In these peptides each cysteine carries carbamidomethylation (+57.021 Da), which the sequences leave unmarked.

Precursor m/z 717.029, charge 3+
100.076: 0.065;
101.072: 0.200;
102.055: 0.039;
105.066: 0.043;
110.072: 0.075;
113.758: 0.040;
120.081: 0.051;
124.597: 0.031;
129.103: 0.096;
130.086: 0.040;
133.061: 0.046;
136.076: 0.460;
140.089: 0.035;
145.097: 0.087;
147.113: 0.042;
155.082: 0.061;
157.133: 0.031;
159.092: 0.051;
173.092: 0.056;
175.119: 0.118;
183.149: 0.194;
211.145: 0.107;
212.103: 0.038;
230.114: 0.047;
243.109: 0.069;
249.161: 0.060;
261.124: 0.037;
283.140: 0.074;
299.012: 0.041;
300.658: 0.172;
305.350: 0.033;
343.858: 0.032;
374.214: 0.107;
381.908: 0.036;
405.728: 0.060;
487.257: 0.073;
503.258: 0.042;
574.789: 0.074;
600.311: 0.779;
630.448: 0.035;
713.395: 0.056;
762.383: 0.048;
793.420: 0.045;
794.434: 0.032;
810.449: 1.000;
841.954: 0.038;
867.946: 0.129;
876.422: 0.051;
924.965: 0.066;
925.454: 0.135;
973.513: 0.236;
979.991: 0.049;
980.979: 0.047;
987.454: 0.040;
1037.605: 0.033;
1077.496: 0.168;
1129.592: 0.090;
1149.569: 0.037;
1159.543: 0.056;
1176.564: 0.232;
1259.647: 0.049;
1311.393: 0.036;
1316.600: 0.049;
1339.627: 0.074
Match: ATQNPIEHEGVYPLPEAQR
Confidence in the match: 0.99
Other candidates: -
Chemical formula: C94H145N27O31; Matched intensity: 78%; Bond coverage: 12 of 18; From protein: Chaperone MoxR1 (moxR1, Q79FN7); Residues: 180-198; Organism: Mycobacterium tuberculosis; Precursor neutral mass: 2148.065 Da; Peptide ends: one end was not made by the enzyme; Order taken from the database: A1-T2, P5-E9, A17-Q18
Peak identities: 175.119 -> y1, 374.214 -> y3, 503.258 -> y4, 600.311 -> y5, 300.658 -> y5^2, 713.395 -> y6, 810.449 -> y7, 405.728 -> y7^2, 973.513 -> y8, 487.257 -> y8^2, 1129.592 -> y10, 867.946 -> y15^2, 924.965 -> y16^2, 173.092 -> b2, 1077.496 -> b10, 1176.564 -> b11, 1339.627 -> b12, 793.420 -> y7-17, 979.991 -> y17-18^2, 155.082 -> b2-18, 283.140 -> b3-18, 1159.543 -> b11-17, 145.097 -> a2, 183.149 -> int. PI-28, 211.145 -> int. PI, 212.103 -> int. NP, 230.114 -> int. TQ, 243.109 -> int. QN, 261.124 -> int. YP, 101.072 -> Imm-Q, 102.055 -> Imm-E, 110.072 -> Imm-H, 136.076 -> Imm-Y

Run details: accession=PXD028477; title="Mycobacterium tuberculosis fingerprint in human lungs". Species in the dataset: Homo sapiens and Mycobacterium tuberculosis H37Rv. The proteins had been digested by trypsin. Instrument | Q Exactive HF-X.